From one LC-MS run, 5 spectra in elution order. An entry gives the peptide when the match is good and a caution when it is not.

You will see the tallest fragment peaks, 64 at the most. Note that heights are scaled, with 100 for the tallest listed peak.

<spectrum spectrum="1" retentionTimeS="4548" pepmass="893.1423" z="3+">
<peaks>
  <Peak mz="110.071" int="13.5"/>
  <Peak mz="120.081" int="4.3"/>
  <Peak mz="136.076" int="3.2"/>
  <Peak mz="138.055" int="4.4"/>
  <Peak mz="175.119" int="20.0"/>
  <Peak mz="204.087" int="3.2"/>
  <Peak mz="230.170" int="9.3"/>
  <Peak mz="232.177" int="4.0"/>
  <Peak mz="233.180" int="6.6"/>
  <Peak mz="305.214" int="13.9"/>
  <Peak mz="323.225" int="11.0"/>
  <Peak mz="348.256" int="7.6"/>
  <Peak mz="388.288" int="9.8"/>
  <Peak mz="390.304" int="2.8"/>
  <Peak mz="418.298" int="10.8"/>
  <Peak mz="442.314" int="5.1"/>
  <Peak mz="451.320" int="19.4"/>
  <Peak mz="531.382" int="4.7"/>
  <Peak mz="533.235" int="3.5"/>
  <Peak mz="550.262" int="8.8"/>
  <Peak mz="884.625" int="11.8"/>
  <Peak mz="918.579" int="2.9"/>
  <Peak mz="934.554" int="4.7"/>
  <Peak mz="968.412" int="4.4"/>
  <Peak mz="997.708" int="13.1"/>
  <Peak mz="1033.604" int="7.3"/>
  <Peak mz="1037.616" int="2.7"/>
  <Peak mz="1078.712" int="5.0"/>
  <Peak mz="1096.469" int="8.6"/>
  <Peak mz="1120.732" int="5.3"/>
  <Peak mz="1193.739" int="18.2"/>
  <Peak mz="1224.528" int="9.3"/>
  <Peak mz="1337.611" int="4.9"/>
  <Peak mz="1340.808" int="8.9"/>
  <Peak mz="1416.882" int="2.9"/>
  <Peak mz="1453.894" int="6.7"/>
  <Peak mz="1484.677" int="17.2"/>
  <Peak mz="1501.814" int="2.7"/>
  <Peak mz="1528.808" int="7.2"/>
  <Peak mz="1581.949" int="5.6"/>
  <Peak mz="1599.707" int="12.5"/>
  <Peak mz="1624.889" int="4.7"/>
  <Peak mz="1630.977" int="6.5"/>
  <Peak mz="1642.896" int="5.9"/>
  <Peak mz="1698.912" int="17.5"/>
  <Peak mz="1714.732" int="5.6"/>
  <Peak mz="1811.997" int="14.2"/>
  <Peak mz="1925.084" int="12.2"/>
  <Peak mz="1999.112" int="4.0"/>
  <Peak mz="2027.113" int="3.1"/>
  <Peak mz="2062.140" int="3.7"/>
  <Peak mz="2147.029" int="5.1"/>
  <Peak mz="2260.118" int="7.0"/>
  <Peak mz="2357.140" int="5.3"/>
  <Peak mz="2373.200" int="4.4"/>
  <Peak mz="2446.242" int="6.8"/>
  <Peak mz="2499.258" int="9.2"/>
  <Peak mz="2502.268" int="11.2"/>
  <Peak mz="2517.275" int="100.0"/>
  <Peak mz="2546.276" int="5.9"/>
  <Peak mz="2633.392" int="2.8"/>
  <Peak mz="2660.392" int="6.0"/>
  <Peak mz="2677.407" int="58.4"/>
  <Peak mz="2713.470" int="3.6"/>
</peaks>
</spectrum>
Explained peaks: 175.119 = y1 +R | 550.262 = y4 +PYD | 968.412 = y8 | 1096.469 = y9 +Q | 1224.528 = y10 +Q | 1337.611 = y11 +L | 1484.677 = y12 +F | 1599.707 = y13 +D | 1714.732 = y14 +D | 2147.029 = y15 +K[TMTpro] | 2260.118 = y16 +I | 418.298 = b1 +[TMTpro]-L | 531.382 = b2 +I | 1078.712 = b4 +K[TMTpro]D | 1193.739 = b5 +D | 1340.808 = b6 +F | 1453.894 = b7 +L | 1581.949 = b8 +Q | 2027.113 = b12 | 533.235 = y4-NH3 | 390.304 = a1 | 1999.112 = a12 | 2677.407 = prec | 120.081 = immonium F | 136.076 = immonium Y | 305.214 = cleaved tag
Matches: {"[TMTpro]-LIK[TMTpro]DDFLQQN[Ammonia-loss]GYTPYDR": "low", "[TMTpro]-LIK[TMTpro]DDFLQQ[Ammonia-loss]NGYTPYDR": "very low"}
The fragments leave the site open.

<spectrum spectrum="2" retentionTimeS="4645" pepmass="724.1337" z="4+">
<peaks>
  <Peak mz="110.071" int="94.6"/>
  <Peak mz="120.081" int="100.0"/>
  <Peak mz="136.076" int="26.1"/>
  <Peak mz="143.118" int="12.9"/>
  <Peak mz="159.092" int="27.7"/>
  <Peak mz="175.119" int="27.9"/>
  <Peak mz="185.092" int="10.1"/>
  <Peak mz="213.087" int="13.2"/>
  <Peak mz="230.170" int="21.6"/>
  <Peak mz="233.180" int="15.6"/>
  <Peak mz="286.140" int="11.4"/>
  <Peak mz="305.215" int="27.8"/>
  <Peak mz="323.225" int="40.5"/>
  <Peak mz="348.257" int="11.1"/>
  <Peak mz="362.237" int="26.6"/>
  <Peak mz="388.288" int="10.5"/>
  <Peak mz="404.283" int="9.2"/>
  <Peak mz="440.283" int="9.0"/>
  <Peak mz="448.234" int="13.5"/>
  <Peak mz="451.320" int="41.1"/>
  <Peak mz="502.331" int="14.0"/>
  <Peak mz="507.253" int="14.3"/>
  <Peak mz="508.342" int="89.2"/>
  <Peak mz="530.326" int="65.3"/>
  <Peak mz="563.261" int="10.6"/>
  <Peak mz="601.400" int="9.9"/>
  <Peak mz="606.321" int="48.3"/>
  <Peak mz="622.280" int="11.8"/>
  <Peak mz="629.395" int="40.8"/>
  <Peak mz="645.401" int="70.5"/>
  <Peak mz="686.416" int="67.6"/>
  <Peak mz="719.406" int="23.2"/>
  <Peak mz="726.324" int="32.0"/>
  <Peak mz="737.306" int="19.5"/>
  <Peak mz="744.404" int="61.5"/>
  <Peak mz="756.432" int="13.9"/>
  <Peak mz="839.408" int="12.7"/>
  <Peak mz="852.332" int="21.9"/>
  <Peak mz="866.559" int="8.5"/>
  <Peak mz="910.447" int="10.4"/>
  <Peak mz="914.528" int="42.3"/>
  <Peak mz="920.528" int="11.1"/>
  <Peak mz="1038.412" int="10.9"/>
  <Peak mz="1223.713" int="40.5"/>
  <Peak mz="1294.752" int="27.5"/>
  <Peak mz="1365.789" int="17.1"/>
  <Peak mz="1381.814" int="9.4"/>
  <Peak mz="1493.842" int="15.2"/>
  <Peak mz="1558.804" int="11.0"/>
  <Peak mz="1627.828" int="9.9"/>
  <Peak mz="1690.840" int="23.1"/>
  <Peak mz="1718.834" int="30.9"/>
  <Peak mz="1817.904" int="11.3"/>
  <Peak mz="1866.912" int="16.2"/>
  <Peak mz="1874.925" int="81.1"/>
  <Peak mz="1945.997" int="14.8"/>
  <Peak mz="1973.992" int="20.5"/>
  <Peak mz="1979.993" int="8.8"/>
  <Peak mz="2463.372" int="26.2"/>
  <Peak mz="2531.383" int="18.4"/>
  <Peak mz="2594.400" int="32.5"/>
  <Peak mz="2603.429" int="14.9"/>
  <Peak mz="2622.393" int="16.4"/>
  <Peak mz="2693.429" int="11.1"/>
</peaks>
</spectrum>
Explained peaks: no ion series assigned
Matches: unassigned

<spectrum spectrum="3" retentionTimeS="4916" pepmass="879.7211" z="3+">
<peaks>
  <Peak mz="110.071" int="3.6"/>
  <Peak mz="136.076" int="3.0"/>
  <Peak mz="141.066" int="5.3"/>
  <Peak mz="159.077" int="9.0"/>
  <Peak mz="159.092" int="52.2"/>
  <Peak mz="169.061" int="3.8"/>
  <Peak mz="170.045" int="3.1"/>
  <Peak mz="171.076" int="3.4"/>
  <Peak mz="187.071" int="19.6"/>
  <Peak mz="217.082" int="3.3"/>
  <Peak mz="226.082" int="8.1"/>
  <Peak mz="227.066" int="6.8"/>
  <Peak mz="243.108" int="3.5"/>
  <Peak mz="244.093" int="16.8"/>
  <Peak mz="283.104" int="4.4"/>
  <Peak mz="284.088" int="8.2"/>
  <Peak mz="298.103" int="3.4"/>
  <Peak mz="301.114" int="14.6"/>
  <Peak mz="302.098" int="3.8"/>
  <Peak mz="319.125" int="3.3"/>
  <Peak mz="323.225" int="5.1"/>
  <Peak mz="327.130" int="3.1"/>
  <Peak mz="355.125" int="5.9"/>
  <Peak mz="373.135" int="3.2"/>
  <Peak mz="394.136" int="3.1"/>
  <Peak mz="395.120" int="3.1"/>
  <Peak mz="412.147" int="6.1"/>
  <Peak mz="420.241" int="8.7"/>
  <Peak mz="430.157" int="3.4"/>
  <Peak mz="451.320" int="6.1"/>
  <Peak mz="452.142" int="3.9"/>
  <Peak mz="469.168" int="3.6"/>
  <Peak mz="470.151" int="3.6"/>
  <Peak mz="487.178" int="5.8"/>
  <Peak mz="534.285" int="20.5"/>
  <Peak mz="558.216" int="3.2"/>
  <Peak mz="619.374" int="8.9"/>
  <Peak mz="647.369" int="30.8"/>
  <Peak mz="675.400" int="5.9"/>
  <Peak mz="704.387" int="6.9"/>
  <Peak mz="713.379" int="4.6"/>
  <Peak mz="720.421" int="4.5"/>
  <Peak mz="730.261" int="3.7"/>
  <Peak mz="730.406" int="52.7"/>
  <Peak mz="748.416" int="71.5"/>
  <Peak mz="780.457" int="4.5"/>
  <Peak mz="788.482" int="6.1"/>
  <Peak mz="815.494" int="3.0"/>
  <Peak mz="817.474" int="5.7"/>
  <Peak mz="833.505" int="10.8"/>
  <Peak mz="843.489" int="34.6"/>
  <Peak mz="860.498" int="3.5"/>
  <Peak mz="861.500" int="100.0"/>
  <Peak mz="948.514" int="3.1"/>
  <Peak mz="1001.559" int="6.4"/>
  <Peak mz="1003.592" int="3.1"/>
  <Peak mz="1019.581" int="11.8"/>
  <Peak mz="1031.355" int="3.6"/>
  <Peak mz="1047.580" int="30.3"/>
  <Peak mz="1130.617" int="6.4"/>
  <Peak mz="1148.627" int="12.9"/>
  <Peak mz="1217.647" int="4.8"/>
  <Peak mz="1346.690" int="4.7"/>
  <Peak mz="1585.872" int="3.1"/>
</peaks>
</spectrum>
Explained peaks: 244.093 = y2 +E[Dehydrated]N | 301.114 = y3 +G | 430.157 = y4 +E | 487.178 = y5 +G | 558.216 = y6 +A | 730.261 = y8 +GD | 1031.355 = y11 +GDE | 420.241 = b1 +[TMTpro]-D | 534.285 = b2 +N | 647.369 = b3 +L | 748.416 = b4 +T | 861.500 = b5 +L | 1047.580 = b6 +W | 1148.627 = b7 +T | 226.082 = y2-H2O | 227.066 = y2-NH3 | 283.104 = y3-H2O | 284.088 = y3-NH3 | 412.147 = y4-H2O | 469.168 = y5-H2O | 470.151 = y5-NH3 | 730.406 = b4-H2O | 843.489 = b5-H2O | 1130.617 = b7-H2O | 1217.647 = b8-H2O | 1346.690 = b9-H2O | 619.374 = a3 | 720.421 = a4 | 833.505 = a5 | 1019.581 = a6 | 141.066 = int. GE[Dehydrated]-CO | 159.077 = int. EG-CO | 169.061 = int. GE[Dehydrated] | 187.071 = int. EG | 217.082 = int. SE | 243.108 = int. NQ | 298.103 = int. EGE[Dehydrated] | 302.098 = int. GDE | 355.125 = int. GEGE[Dehydrated] | 373.135 = int. EGDA | 159.092 = immonium W
Matches: {"[TMTpro]-DNLTLWTSENQGDEGDAGEGE[Dehydrated]N": "high"}

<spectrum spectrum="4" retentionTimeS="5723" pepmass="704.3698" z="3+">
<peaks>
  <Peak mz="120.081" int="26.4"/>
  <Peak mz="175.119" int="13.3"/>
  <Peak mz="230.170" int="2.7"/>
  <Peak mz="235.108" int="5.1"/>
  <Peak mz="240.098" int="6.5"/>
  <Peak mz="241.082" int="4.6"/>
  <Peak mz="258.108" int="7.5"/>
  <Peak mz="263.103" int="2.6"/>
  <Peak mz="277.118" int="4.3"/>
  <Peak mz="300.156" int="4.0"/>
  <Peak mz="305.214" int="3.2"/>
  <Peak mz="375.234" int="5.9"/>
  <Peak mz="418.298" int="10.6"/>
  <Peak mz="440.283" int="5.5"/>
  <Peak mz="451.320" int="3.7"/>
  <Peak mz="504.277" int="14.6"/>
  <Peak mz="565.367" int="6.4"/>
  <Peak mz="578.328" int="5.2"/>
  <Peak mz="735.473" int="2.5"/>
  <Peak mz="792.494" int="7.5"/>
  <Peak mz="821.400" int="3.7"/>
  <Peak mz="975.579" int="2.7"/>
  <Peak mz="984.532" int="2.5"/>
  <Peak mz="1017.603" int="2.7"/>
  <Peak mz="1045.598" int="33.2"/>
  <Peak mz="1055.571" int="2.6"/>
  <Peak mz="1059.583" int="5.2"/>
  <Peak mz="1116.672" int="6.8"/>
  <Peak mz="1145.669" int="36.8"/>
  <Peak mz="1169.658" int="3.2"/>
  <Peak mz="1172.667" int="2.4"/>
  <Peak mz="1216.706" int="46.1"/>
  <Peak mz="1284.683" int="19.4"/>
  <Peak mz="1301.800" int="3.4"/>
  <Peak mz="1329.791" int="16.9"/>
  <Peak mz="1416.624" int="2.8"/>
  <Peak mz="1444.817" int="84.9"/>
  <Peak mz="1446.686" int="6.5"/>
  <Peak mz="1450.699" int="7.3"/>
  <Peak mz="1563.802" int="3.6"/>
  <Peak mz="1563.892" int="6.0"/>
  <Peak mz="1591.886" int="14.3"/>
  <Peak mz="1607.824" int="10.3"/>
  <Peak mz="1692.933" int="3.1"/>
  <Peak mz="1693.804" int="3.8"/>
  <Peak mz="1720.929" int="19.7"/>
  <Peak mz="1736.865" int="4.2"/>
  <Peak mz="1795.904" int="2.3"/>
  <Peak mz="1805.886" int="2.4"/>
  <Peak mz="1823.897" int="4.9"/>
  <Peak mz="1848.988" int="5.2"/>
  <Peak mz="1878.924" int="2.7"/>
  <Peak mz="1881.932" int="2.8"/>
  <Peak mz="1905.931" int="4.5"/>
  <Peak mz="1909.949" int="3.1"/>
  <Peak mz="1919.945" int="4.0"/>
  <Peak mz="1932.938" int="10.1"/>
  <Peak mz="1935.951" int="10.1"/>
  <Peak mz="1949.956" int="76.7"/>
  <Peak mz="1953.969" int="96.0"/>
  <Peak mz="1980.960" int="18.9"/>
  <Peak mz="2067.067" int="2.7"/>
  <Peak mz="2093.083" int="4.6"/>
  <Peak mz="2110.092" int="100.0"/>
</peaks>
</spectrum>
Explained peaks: 175.119 = y1 +R | 375.234 = y3 +SL | 504.277 = y4 +E | 821.400 = y7 +TTD | 1693.804 = y15 | 418.298 = b1 +[TMTpro]-L | 565.367 = b2 +F | 735.473 = b4 +IG | 792.494 = b5 +G | 1607.824 = b12 | 1736.865 = b13 +E | 1823.897 = b14 +S | 1416.624 = y13-NH3 | 1805.886 = b14-H2O | 1795.904 = a14 | 120.081 = immonium F | 305.214 = cleaved tag
Matches: {"[TMTpro]-LFIGGLSFETTDESLR, carrying a sodium ion in place of a proton (+21.982 Da) at an undetermined site": "low"}

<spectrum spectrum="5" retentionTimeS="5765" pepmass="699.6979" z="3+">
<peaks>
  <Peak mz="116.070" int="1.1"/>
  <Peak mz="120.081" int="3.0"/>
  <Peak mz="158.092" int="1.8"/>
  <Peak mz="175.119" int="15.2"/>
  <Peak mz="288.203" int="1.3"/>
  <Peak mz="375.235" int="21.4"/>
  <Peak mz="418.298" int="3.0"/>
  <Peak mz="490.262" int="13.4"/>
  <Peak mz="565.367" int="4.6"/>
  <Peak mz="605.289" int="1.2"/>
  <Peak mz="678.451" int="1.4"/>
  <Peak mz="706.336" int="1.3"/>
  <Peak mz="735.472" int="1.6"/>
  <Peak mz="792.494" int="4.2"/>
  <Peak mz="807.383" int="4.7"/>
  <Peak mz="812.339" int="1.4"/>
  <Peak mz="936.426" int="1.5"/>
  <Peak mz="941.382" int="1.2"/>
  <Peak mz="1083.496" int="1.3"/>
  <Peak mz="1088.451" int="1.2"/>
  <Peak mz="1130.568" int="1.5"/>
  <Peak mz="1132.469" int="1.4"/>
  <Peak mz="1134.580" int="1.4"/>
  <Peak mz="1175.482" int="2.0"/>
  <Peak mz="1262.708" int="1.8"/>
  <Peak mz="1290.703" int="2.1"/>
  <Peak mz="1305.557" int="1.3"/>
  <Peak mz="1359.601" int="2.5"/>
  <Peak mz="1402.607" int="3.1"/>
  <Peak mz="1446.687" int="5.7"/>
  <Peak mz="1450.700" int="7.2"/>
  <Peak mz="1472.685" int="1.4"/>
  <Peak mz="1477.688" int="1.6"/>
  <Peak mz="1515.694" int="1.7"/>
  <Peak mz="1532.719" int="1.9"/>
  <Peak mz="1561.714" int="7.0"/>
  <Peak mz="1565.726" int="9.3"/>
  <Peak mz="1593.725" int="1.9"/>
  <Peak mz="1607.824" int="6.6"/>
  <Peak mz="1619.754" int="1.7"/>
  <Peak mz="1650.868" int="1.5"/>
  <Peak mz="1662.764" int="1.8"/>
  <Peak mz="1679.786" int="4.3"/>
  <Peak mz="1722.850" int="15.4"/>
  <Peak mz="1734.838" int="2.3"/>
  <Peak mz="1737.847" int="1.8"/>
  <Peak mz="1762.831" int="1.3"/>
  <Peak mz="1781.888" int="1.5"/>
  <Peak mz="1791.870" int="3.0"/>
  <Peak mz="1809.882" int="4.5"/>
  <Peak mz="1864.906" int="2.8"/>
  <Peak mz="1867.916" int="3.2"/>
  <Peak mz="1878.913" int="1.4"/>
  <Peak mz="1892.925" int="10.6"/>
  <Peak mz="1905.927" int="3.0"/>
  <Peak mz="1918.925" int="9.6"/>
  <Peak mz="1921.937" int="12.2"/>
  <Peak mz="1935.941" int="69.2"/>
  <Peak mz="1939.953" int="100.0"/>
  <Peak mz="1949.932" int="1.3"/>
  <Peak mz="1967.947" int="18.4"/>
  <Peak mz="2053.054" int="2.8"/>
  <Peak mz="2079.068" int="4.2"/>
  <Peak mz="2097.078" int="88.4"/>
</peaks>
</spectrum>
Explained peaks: no ion series assigned
Matches: no confident match

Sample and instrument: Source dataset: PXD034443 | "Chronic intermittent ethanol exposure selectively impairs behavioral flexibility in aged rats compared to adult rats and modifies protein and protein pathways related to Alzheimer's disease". The biological material was derived from Rattus norvegicus. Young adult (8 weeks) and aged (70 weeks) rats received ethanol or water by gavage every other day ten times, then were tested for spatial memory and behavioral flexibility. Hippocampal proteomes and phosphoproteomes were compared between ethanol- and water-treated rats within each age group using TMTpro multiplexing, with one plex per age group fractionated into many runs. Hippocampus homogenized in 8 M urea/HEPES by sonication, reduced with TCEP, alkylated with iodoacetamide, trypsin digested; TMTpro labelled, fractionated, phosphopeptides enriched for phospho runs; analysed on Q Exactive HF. Sample details: material: hippocampus; time: aged (70 weeks old at start); tmt mix: ethanol gavage and water gavage rats; fraction: 11. The enzyme used for digestion was trypsin. Measured on Q Exactive HF.